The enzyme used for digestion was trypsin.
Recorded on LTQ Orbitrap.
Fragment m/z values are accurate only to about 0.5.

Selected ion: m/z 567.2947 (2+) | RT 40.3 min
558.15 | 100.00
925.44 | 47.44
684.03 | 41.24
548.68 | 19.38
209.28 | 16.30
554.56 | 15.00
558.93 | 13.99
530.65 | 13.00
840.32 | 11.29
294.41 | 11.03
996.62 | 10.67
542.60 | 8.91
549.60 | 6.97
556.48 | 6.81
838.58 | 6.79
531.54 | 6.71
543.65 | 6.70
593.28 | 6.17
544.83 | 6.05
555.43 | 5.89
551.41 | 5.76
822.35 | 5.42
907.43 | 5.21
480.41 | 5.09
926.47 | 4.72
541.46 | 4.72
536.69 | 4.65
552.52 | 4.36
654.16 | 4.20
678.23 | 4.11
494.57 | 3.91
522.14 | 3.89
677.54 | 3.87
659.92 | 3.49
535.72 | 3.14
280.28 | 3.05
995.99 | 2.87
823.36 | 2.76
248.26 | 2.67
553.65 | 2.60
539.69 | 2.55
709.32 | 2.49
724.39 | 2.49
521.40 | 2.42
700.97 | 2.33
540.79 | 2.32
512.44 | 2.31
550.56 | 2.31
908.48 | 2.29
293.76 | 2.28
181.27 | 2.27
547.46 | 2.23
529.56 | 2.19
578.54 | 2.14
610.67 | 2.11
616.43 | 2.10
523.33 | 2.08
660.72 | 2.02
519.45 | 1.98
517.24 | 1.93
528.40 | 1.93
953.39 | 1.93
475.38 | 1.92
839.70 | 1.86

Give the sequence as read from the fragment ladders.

The precursor ion (m/z 567.2947, charge 2+) has a neutral mass of 1132.575 Da.

Series: y; read from: C-terminus; start: water plus a proton (19.018):
y2 294.41: +275.39 = possibly C(+57.02) + D, or F + K/Q, or K/Q + M(+15.99)
y? 480.41: +186.00 = possibly W, or A + D, or E + G, or S + V
y? 724.39: +243.98 = possibly D + E, or F + P, or L/I + M, or M(+15.99) + P
y? 838.58: +114.19 = N
y? 925.44: +86.86 = S
y? 996.62: +71.18 = A
From the end of the y ladder to the whole peptide (MH+): 136.96 = H

b ladder, starting at 1.007 for a proton, read from the N-terminus:
b2 209.28: +208.27 = possibly A + H
b? 541.46: +332.18 = a gap of unknown composition
b? 840.32: +298.86 = possibly L/I + W
Last b ion to whole peptide (MH+, less water): 275.25 = possibly C(+57.02) + D, or F + K/Q, or K/Q + M(+15.99)

Joining the ladders at b 541.46 and y 724.39: 131.26 = M
Joining the ladders at b 541.46 and y 480.41: 112.72 = L/I

From these steps alone: HASNML[186.00 Da][275.39 Da]. Each L may be isoleucine.

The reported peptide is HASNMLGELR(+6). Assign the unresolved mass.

GE accounts for the 186.00 gap (calc. 186.064).
LR(+6) accounts for the 275.39 gap (calc. 275.205).
Calculated mass 1132.575 Da; observed 1132.575 Da.

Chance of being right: 99%
Matched peaks: b2 (209.28); y2 (294.41); y4 (480.41); b5 (541.46); precursor-H2O(2+) (558.15); y6 (724.39); b8-H2O (822.35); y7 (838.58); y7+i (839.70); b8 (840.32); y8 (925.44); y8+i (926.47); y9 (996.62)